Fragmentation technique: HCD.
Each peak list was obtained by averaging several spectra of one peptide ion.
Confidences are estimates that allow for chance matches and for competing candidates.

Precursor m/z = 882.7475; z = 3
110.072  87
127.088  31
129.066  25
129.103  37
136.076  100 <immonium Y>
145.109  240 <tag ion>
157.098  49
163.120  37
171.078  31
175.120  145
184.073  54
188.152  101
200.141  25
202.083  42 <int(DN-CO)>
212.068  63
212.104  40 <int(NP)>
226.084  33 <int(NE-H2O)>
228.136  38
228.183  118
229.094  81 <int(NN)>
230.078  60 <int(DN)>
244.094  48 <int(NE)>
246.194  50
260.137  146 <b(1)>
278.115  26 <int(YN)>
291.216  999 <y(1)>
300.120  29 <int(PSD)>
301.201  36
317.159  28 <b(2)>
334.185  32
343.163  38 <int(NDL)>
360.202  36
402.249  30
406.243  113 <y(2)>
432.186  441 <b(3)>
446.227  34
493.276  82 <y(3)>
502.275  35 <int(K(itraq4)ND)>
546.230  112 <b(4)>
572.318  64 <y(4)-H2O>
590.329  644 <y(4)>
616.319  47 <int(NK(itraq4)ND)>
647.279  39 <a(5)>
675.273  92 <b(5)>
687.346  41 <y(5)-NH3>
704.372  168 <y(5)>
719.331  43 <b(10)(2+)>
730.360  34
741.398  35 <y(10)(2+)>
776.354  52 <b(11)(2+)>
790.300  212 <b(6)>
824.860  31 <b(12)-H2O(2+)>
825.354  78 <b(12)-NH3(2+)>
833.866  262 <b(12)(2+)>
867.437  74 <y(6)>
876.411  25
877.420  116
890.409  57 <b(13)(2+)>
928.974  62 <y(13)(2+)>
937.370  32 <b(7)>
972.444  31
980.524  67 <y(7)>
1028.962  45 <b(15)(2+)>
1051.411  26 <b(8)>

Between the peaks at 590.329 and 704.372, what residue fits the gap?
The separation is 114.043, consistent with asparagine (N) at residue mass 114.043.

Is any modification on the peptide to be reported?
Yes, modified as follows: an iTRAQ 4-plex tag on the N-terminus, an iTRAQ 4-plex tag on K10 and an iTRAQ 4-plex tag on K19.

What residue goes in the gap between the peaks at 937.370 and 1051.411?
Peak-to-peak difference 114.041; matches asparagine (N), residue mass 114.043.

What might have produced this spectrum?
(itraq4)-DGDNEDFNNK(itraq4)NDLYNPSDK(itraq4) (0.99)